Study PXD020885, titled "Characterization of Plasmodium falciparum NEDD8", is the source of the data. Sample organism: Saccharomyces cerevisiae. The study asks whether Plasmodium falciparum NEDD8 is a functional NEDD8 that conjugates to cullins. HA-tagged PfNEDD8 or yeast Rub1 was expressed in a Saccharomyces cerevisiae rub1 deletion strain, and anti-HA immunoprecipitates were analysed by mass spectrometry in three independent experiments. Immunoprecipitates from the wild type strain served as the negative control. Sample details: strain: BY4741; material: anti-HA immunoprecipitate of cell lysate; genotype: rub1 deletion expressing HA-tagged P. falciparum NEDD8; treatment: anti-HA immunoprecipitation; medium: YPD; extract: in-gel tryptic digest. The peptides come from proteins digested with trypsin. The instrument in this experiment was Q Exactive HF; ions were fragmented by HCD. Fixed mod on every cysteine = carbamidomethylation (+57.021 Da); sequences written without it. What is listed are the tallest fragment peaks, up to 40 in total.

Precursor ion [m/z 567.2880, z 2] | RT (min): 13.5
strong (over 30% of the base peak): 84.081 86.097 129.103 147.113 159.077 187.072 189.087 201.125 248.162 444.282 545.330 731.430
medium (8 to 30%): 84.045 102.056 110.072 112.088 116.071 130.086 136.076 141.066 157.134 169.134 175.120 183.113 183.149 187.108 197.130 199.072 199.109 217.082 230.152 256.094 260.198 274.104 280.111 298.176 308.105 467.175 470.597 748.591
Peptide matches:
1. DASESVTPVTK (99%)
PTMs: none
Chemical formula: C47H80N12O20
Calculated monoisotopic mass: 1132.5612 Da
Share of listed intensity explained: 75%
Backbone bonds with an ion: 7 of 10
Protein match: Phosphatidate cytidylyltransferase (CDS1, P38221)
Location: 38-48
Protein's organism: Saccharomyces cerevisiae
Neutral mass: 1132.561 Da
Fragment ions: imm E-H2O = 84.05 | imm K-NH3 = 84.08 | imm E = 102.06 | y1-H2O = 129.10 | y1-NH3 = 130.09 | y1 = 147.11 | a2 = 159.08 | int PV-CO = 169.13 | int VT-H2O = 183.11 | b2 = 187.07 | int SV = 187.11 | int SE-CO = 189.09 | int PV = 197.13 | int SE-H2O = 199.07 | int TP = 199.11 | int VT = 201.13 | int SE = 217.08 | y2-H2O = 230.15 | y2 = 248.16 | b3-H2O = 256.09 | b3 = 274.10 | int VTP = 298.18 | y4 = 444.28 | y5 = 545.33 | y7 = 731.43